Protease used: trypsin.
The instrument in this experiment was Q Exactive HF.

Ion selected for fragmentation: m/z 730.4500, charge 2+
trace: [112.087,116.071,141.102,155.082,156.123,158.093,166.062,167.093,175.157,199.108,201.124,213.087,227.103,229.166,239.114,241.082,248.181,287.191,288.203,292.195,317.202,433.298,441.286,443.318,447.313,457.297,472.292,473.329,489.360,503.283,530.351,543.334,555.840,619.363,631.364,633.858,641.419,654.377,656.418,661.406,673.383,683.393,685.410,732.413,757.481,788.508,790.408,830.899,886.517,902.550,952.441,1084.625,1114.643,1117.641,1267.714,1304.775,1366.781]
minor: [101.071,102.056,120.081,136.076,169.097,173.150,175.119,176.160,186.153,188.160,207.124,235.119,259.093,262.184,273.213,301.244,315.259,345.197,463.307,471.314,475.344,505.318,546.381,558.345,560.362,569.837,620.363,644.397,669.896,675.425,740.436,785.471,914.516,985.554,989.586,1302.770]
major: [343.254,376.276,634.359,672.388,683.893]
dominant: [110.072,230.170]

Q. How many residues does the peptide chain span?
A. It has 9 residues.

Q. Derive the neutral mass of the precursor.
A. Computed: 1458.885 Da. Method: (m/z − 1.00728) × 2.

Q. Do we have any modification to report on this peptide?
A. Yes. To be listed: a TMT 6/10/11-plex tag on the N-terminus and a TMT 6/10/11-plex tag on K9.

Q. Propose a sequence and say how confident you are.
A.
1. [+229.1629]-LQSNIEAVK[+229.1629] (0.99)

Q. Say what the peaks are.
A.
ion	m/z
immonium Q	101.071
immonium E	102.056
whole tag	230.170
a1	315.259
b1	343.254
y1	376.276
a2	443.318
b2	471.314
y2	475.344
a3	530.351
y3	546.381
b3	558.345
a4	644.397
b4-H2O	654.377
b4	672.388
y4	675.425
a5	757.481
b5	785.471
y5	788.508
a6	886.517
y6	902.550
b6	914.516
b7	985.554
y7	989.586
b8	1084.625
y8	1117.641
Looks chimeric with: [+229.1629]-LEAIEDDSGRETDSSSAPAVTPSK[+229.1629], 4+, precursor 730.88. Ions: y2 463.307, b3 543.334, y3 560.362, b4 656.418, y4 661.406